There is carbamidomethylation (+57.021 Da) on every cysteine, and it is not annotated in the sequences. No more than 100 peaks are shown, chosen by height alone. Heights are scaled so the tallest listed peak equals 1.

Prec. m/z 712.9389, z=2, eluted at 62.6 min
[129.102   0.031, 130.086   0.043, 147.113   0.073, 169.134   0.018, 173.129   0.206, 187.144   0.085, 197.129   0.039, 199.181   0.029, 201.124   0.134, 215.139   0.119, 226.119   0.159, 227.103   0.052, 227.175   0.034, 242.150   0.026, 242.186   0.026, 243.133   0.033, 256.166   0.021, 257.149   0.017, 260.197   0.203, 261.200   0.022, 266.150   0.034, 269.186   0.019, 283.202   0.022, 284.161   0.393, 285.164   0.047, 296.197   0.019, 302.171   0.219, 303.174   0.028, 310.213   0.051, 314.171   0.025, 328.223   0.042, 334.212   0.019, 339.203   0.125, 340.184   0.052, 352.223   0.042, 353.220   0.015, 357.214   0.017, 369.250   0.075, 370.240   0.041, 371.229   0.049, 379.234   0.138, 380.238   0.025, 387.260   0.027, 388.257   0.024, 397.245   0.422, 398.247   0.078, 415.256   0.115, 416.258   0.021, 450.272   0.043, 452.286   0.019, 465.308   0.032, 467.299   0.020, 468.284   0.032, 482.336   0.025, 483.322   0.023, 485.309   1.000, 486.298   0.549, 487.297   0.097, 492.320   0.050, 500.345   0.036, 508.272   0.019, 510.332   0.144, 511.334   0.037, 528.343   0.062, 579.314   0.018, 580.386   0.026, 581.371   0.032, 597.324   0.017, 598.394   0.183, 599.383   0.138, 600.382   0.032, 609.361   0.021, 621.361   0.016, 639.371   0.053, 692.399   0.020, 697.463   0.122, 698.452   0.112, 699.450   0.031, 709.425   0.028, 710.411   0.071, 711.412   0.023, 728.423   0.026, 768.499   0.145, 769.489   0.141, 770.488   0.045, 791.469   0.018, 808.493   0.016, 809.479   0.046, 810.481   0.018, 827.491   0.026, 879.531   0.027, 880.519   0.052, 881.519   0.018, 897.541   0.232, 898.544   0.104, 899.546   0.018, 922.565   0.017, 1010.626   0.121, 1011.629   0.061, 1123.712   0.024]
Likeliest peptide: SLTLLQ(deam)AVLPQIK
ID confidence: confident, 99%
Could also be: -
Elemental formula: C66H117N15O19; Precursor mass error: -1.2 ppm; Protein: Rho GTPase-activating protein 44 (ARHGAP44, Q17R89); Location: 229-241; Measured neutral mass: 1423.863 Da
What each peak is: 129.10 (y1-H2O), 130.09 (y1-NH3), 147.11 (y1), 173.13 (a2), 187.14 (LT-CO internal), 197.13 (LT-H2O internal), 199.18 (LL-CO internal), 201.12 (b2), 215.14 (LT internal), 226.12 (PQ internal), 227.18 (LL internal), 242.15 (QI internal), 242.19 (y2-H2O), 243.13 (LQ(deam) internal), 260.20 (y2), 261.20 (y2 13C), 284.16 (b3-H2O), 285.16 (b3-H2O 13C), 302.17 (b3), 303.17 (b3 13C), 310.21 (VLP internal), 314.17 (LQ(deam)A internal), 328.22 (LTL internal), 339.20 (LPQ internal), 371.23 (y3-NH3), 387.26 (a4), 388.26 (y3), 397.25 (b4-H2O), 398.25 (b4-H2O 13C), 415.26 (b4), 416.26 (b4 13C), 452.29 (LPQI internal), 467.30 (y4-H2O), 468.28 (y4-NH3), 485.31 (y4), 500.35 (a5), 510.33 (b5-H2O), 511.33 (b5-H2O 13C), 528.34 (b5), 581.37 (y5-NH3), 598.39 (y5), 639.37 (b6-H2O), 697.46 (y6), 710.41 (b7-H2O), 711.41 (b7-H2O 13C), 728.42 (b7), 768.50 (y7), 809.48 (b8-H2O), 810.48 (b8-H2O 13C), 827.49 (b8), 880.52 (y8-NH3), 881.52 (y8-NH3 13C), 897.54 (y8), 898.54 (y8 13C), 899.55 (y8 13C2), 922.57 (b9-H2O), 1010.63 (y9), 1011.63 (y9 13C), 1123.71 (y10)

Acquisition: Source species: Homo sapiens. Enzyme: trypsin. The experiment used HCD for fragmentation.